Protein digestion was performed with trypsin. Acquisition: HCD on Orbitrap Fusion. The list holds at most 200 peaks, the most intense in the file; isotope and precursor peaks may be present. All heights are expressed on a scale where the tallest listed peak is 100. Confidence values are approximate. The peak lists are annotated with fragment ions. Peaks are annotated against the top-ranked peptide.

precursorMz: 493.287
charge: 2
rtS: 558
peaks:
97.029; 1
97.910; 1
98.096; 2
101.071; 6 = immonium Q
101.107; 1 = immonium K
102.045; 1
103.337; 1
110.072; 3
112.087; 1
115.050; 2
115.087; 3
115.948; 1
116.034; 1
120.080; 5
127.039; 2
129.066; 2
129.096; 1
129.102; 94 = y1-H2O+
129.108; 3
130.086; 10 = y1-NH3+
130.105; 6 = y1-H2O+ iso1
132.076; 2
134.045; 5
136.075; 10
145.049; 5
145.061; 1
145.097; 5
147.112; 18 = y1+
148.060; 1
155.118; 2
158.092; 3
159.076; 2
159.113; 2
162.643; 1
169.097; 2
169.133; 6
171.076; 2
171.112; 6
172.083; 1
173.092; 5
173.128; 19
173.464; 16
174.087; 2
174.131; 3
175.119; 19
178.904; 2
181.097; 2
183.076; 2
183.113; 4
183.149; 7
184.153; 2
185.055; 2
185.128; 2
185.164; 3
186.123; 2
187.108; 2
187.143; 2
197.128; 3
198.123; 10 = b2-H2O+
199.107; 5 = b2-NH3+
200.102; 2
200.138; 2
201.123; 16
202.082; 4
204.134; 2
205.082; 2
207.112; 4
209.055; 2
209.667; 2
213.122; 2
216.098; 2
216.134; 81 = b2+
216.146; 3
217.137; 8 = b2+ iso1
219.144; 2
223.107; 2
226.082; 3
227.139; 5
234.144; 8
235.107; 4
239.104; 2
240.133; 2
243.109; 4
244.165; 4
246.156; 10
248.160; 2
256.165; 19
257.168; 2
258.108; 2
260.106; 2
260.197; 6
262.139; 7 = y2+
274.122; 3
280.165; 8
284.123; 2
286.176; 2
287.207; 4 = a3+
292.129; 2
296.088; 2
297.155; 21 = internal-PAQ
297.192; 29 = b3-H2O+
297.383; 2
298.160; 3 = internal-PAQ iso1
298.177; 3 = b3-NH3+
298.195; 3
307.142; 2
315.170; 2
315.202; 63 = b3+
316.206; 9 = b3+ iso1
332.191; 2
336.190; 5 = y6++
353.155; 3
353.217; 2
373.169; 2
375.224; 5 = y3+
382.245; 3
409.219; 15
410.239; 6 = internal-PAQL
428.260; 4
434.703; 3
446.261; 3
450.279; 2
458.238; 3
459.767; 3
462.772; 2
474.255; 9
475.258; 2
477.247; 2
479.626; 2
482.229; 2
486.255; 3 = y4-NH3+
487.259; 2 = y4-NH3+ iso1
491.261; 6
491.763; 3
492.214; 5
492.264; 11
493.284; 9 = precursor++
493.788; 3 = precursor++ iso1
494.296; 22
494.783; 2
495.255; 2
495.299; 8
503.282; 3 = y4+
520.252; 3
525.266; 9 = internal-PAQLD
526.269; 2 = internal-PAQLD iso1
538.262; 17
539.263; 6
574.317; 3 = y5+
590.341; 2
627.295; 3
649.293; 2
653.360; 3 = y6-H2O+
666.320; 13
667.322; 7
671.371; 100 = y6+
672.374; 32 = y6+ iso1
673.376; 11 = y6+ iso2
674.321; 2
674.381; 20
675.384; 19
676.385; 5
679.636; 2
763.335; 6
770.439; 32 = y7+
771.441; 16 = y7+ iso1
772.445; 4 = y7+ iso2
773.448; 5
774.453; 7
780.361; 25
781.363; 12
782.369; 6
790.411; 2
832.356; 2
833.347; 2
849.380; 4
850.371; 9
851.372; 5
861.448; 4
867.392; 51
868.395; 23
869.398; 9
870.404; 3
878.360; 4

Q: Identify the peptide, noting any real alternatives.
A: SKVPAQLDK, confident

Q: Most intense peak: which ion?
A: m/z 671.371: y6+, the last 6 residues (PAQLDK), charge 1+.

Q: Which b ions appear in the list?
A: b2 and b3.